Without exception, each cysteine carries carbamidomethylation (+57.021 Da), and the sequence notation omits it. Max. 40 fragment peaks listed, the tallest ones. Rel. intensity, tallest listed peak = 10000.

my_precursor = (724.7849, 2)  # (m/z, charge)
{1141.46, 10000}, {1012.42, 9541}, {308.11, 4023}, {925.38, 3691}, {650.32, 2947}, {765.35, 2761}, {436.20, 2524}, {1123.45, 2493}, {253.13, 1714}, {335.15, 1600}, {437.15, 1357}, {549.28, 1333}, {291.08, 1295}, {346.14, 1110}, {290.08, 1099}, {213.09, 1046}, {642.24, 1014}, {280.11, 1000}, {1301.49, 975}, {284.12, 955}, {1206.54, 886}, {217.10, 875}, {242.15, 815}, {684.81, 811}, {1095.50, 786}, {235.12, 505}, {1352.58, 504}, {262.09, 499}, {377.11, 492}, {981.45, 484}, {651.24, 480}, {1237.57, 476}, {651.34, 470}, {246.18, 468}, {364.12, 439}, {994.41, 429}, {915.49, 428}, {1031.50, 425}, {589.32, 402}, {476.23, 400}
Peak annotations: 335.15 is y2 +CR, 436.20 is y3 +T, 549.28 is y4 +L, 650.32 is y5 +T, 765.35 is y6 +D, 925.38 is y7 +C, 1012.42 is y8 +S, 1141.46 is y9 +E, 1301.49 is y10 +C, 651.24 is y10^2, 308.11 is b2 +FC, 437.15 is b3 +E, 994.41 is y8-18, 1123.45 is y9-18, 642.24 is y10-18^2, 280.11 is a2, 262.09 is int. TC, 290.08 is int. CE, 377.11 is int. CES
Call: FCESCDTLTCR
Confidence: very high
Modified residues: only the fixed ones
Elemental formula: C56H89N17O22S3
Error: +1.5 ppm
Matched intensity: 76%
Backbone bonds with an ion: 9 of 10
Protein: Transcription intermediary factor 1-beta (TRIM28, Q13263)
Precursor neutral mass: 1447.555 Da

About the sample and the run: The sample is from Homo sapiens. Sample conditions: run type: fraction series; material: cell lysate tryptic digest; method: 2D SCX-RP UHPLC-MS/MS, long gradients; fraction: SCX 10 mM salt step. Frag. method: HCD.